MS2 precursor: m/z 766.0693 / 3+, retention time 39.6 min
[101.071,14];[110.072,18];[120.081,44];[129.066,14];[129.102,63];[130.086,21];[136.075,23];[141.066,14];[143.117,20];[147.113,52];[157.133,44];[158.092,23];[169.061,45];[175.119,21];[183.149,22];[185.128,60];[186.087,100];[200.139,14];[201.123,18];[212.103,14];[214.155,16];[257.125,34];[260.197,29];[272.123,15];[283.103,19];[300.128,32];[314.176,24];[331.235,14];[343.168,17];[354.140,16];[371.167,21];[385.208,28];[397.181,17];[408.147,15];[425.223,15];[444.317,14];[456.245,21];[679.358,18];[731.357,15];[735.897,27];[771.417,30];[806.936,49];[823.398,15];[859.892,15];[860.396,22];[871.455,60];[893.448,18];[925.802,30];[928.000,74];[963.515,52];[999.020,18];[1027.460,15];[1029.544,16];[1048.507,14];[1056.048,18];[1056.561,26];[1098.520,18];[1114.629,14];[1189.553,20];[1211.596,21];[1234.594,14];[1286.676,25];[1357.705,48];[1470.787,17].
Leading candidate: GQNAALEAAIAD(cam)AEQRGELAIK
Estimated probability: 0.75
Alternatives: GQNAALEAAIADAEQRGE(cam)LAIK, probability 0.05; GQNAALEAAIADAE(cam)QRGELAIK, probability 0.05
Measured neutral mass: 2295.186 Da
Marked peaks (best match): 147.11 y1, 260.20 y2, 331.24 y3, 444.32 y4, 1114.63 y10, 1286.68 y11, 1357.71 y12, 679.36 y12²⁺, 1470.79 y13, 735.90 y13²⁺, 771.42 y14²⁺, 806.94 y15²⁺, 871.46 y16²⁺, 928.00 y17²⁺, 963.52 y18²⁺, 1056.05 y20²⁺, 186.09 b2, 300.13 b3, 371.17 b4, 129.10 y1-H2O, 130.09 y1-NH3, 169.06 b2-NH3, 283.10 b3-NH3, 354.14 b4-NH3, 158.09 a2, 157.13 internal AL-CO, 185.13 internal AL, 257.13 internal NAA, 272.12 internal EAA, 385.21 internal AALE, 101.07 Imm-Q

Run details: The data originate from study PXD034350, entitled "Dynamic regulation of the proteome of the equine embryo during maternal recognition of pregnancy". The biological source of the sample is Equus caballus. Recorded for this sample: material: embryo (conceptus). Digestion enzyme: trypsin. Measured on Q Exactive HF (HCD).